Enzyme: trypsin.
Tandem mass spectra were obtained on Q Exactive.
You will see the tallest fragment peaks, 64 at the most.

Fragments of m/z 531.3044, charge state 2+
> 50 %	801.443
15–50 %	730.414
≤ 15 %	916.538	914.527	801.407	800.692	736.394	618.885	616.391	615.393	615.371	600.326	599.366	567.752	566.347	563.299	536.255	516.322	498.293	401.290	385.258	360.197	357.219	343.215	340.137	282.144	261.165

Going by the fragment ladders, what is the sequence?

Precursor neutral mass is 1060.594 Da (m/z 531.3044, charge state 2+).

Take water plus a proton (19.018) as the start and read the y series from the C-terminus:
y? 401.290: +382.272 = residues left unassigned
y? 516.322: +115.032 = D
y? 615.393: +99.071 = V
y? 730.414: +115.021 = D
y? 801.443: +71.029 = A
y? 914.527: +113.084 = L/I
Taking the last y ion from MH+ leaves 147.07 = F

The steps fix FLADVD[382.272], where a mass stands for residues that they leave open. Each L may be isoleucine.

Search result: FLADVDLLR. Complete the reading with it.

LLR weighs 382.269, for the gap of 382.272.
Calculated mass 1060.592 Da; observed 1060.594 Da.

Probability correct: 0.99
Ions assigned: 401.290 -> y3 | 516.322 -> y4 | 615.393 -> y5 | 730.414 -> y6 | 801.443 -> y7 | 914.527 -> y8 | 261.165 -> b2